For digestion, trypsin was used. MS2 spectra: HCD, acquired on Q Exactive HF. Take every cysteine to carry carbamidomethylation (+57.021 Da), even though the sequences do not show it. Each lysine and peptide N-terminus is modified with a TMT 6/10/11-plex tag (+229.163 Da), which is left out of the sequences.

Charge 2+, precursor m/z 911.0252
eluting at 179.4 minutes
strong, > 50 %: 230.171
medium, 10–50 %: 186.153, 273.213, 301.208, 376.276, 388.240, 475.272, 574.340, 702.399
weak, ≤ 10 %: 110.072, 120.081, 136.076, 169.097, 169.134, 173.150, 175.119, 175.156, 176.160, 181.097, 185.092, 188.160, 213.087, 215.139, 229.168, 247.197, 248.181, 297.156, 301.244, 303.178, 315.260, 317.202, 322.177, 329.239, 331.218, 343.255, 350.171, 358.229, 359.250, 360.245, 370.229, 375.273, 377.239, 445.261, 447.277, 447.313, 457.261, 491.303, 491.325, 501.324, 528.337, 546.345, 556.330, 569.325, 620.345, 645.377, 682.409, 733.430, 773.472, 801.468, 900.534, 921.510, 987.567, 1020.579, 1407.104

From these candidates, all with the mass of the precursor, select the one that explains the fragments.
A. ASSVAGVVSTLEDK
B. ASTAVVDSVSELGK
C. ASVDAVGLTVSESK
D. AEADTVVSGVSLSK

Answer: A
Totals of matched b and y ions: 15 for A, 3 for B, 3 for C and 2 for D.

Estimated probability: 99%
Peak assignments:
- whole tag, 230.17
- y(1), 376.28
- b(3), 475.27
- b(1), 301.21
- b(6), 702.40
- b(4), 574.34
- a(1), 273.21
- b(2), 388.24
- b(7), 801.47
- b(5), 645.38
- y(2), 491.30
- a(3), 447.28
- a(4), 546.35
- b(3)-H2O, 457.26
- y(6), 921.51
- y(7), 1020.58
- b(8), 900.53
- b(4)-H2O, 556.33
- a(2), 360.25
- y(3), 620.35
- a(7), 773.47
- y(4), 733.43
- b(2)-H2O, 370.23
- b(9), 987.57
- y(1)-NH3, 359.25
- internal TL, 215.14